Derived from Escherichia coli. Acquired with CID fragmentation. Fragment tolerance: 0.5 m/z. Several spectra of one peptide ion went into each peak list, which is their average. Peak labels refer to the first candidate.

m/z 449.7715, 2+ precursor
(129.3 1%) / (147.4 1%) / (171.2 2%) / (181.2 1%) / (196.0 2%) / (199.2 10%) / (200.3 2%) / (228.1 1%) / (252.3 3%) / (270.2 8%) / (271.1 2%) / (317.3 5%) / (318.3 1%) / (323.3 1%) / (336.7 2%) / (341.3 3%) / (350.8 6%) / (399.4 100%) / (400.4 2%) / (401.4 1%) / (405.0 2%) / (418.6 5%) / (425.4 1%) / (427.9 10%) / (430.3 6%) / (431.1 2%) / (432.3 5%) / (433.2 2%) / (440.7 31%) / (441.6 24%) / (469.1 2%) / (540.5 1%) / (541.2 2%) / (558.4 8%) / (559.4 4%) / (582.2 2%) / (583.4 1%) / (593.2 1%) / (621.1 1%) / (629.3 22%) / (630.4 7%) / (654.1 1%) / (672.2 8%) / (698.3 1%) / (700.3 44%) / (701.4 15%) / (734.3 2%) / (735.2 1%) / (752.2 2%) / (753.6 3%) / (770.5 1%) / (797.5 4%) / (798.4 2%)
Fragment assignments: a2 at 171.2; b2 at 199.2; b3-H2O at 252.3; b3 at 270.2; y3 at 317.3; b4 at 341.3; y7²⁺ at 350.8; y8²⁺ at 399.4; y4 at 430.3; y4+i at 431.1; precursor-H2O²⁺ at 440.7; b5 at 469.1; y5 at 558.4; b6 at 582.2; y6 at 629.3; y6+i at 630.4; y7 at 700.3; y7+i at 701.4; y8 at 797.5; y8+i at 798.4
Peptide matches:
- TPAAQIGLK (prob. 0.99)
Mods: none | Molecular formula: C40H71N11O12 | Theoretical neutral mass: 897.5284 Da | Bond coverage: 6 of 8 | Protein's organism: Escherichia coli